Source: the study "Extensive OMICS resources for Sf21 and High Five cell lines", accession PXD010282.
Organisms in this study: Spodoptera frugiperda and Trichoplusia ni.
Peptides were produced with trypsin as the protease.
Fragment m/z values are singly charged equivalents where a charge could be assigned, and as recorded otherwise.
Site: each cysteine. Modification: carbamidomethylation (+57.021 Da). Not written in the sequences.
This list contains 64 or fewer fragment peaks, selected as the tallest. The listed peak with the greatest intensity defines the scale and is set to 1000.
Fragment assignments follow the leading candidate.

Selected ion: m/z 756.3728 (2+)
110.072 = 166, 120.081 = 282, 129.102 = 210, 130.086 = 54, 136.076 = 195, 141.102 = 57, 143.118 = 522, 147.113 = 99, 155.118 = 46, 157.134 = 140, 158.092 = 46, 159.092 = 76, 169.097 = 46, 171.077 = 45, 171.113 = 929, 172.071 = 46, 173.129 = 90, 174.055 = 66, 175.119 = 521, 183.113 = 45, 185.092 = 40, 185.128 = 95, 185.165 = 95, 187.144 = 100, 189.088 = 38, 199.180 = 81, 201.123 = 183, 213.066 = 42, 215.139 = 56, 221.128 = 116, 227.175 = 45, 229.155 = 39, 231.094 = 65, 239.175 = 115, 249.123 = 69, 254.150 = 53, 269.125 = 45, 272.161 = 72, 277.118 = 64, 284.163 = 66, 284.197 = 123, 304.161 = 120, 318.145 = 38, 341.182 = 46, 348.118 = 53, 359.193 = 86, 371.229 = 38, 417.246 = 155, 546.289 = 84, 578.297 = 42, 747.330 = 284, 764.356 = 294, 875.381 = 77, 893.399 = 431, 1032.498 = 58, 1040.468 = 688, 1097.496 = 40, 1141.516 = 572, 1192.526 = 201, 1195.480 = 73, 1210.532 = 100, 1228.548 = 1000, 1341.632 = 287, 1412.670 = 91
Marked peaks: 175.119: y1 | 304.161: y2 | 417.246: y3 | 546.289: y4 | 764.356: y5 | 893.399: y6 | 1040.468: y7 | 1141.516: y8 | 1228.548: y9 | 1341.632: y10 | 1412.670: y11 | 171.113: b2 | 284.197: b3 | 371.229: b4 | 158.092: y1-NH3 | 747.330: y5-NH3 | 1210.532: y9-H2O | 143.118: a2 | 157.134: int. AL-CO | 171.077: int. ST-H2O | 173.129: int. LS-CO | 183.113: int. LS-H2O | 185.128: int. AL | 189.088: int. ST | 201.123: int. LS | 221.128: int. TF-CO | 249.123: int. TF | 254.150: int. ALS-H2O | 272.161: int. ALS | 277.118: int. FE | 348.118: int. EW[Dioxidation] | 120.081: immonium F | 159.092: immonium W
Matches:
* VALSTFEW[Dioxidation]EIER (0.90)
Modified residues: dioxidation on W8 | Chemical formula: C68H102N16O23 | Theoretical neutral mass: 1510.7304 Da | Explained intensity: 76% | Bonds covered: 11 of 11 | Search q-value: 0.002 | Order not fixed by the main ion series: none